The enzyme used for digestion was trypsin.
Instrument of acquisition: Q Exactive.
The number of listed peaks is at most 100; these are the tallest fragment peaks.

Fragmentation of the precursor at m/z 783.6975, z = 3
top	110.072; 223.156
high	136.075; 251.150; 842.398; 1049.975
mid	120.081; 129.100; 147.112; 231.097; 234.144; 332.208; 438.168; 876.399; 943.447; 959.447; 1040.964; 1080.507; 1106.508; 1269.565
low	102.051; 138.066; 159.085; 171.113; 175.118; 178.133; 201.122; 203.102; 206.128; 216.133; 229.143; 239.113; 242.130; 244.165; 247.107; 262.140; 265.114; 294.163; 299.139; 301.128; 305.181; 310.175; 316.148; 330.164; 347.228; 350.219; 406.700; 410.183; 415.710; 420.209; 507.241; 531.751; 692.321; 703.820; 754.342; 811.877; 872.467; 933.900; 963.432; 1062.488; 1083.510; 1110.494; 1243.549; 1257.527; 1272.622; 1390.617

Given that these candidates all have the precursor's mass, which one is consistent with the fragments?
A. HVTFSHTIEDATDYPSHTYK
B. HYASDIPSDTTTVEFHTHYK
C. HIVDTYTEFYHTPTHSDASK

Choose C, HIVDTYTEFYHTPTHSDASK. b and y ions matched in the spectrum: 3 for A, 4 for B and 19 for C.

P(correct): 99%
Explained peaks:
m/z 110.072: immonium H
m/z 120.081: immonium F
m/z 136.075: immonium Y
m/z 147.112: y1
m/z 203.102: int(TE-CO)
m/z 216.133: y2-H2O
m/z 223.156: a2
m/z 231.097: int(TE)
m/z 234.144: y2
m/z 239.113: int(HT)
m/z 251.150: b2
m/z 301.128: int(YH)
m/z 305.181: y3
m/z 316.148: int(VDT)
m/z 332.208: b3-H2O
m/z 350.219: b3
m/z 406.700: b7-H2O^2
m/z 415.710: b7^2
m/z 420.209: y4
m/z 507.241: y5
m/z 531.751: y10-H2O^2
m/z 703.820: b11^2
m/z 754.342: b12^2
m/z 842.398: y8
m/z 933.900: y16-H2O^2
m/z 943.447: y9
m/z 959.447: b8
m/z 1040.964: y18-H2O^2
m/z 1049.975: y18^2
m/z 1062.488: y10-H2O
m/z 1080.507: y10
m/z 1106.508: b9
m/z 1243.549: y11
m/z 1269.565: b10
m/z 1390.617: y12